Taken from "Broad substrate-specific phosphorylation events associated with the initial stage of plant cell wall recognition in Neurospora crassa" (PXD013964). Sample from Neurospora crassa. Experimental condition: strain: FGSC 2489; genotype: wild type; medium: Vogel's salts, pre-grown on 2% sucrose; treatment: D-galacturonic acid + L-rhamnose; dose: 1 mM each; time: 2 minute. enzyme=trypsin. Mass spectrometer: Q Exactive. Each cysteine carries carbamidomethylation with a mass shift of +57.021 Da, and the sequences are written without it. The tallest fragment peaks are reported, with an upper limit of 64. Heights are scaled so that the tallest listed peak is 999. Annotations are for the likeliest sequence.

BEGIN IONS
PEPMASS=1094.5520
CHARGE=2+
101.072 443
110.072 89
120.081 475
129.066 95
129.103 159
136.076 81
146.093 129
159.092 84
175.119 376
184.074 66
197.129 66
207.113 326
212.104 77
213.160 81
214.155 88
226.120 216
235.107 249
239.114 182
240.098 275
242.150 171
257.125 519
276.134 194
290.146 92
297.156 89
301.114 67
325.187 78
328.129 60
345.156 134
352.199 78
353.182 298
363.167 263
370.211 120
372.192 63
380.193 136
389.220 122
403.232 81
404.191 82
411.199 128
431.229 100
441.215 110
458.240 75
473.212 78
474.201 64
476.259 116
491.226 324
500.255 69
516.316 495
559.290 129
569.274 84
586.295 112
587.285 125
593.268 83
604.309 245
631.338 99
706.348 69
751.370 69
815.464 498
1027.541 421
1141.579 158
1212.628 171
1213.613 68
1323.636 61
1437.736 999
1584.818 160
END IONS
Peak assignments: 175.119 (y1), 290.146 (y2), 403.232 (y3), 516.316 (y4), 631.338 (y5), 815.464 (y7), 1027.541 (y9), 1141.579 (y10), 1212.628 (y11), 1437.736 (y13), 1584.818 (y14), 235.107 (b2), 363.167 (b3), 491.226 (b4), 604.309 (b5), 751.370 (b6), 1323.636 (y12-17), 345.156 (b3-18), 473.212 (b4-18), 474.201 (b4-17), 586.295 (b5-18), 587.285 (b5-17), 207.113 (a2), 212.104 (internal-NP), 214.155 (internal-QL-28), 226.120 (internal-PQ), 242.150 (internal-QL), 257.125 (internal-QQ), 276.134 (internal-FQ), 297.156 (internal-PQA), 370.211 (internal-QQL), 389.220 (internal-QLF), 404.191 (internal-FQQ), 411.199 (internal-PQAN), 101.072 (Imm-Q), 120.081 (Imm-F)
Match: SFQQLFPQANPDALDLLDR
Estimated probability: 99%
Runners-up: nothing close
PTMs: none
Calculated monoisotopic mass: 2187.0960 Da
Error: -3.0 ppm
From protein: Mitogen-activated protein kinase (mak-1, Q7RVR1)
Protein positions: 275-293
Organism: Neurospora crassa
Precursor neutral mass: 2187.089 Da
Order not fixed by the main ion series: S1-F2, P7-Q8, P11-D12, A13-L14